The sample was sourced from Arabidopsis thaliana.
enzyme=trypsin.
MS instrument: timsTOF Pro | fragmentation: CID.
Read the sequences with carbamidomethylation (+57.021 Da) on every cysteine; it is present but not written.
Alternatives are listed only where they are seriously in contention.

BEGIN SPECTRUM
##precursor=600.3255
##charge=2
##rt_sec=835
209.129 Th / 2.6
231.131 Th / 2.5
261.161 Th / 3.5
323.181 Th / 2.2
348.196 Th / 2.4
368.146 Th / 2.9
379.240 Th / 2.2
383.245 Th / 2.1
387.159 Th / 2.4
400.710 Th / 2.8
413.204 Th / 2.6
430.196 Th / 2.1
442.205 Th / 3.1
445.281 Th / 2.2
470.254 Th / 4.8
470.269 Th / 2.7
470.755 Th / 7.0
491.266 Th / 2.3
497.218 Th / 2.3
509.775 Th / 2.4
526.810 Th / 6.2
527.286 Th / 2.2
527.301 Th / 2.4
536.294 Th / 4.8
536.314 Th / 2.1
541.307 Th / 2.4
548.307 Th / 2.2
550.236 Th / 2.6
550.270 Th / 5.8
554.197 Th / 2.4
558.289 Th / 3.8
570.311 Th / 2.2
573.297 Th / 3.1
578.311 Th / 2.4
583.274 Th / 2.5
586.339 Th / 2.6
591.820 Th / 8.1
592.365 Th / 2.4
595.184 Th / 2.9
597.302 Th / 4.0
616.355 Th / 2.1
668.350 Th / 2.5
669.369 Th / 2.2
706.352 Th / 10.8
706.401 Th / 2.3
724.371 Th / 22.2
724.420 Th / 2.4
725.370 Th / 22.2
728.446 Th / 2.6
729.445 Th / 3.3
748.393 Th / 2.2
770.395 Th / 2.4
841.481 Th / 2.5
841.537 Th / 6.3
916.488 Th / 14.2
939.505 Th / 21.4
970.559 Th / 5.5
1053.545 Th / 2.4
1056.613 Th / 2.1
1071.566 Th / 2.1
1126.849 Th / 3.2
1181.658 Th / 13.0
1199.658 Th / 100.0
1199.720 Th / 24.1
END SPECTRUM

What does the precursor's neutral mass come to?
1198.636 Da, where the mass equals 2 times (m/z − 1.00728).

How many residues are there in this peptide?
Residues: 10.

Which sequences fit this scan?
FISKPN[+0.9840]EVHK, 90%

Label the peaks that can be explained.
1199.658 prec; 724.371 y6; 939.505 y8; 916.488 b8; 591.820 prec-NH3 2+; 470.254 y8 2+; 261.161 b2; 348.196 b3; 1053.545 b9; 383.245 y3

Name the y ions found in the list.
y3, y6 and y8.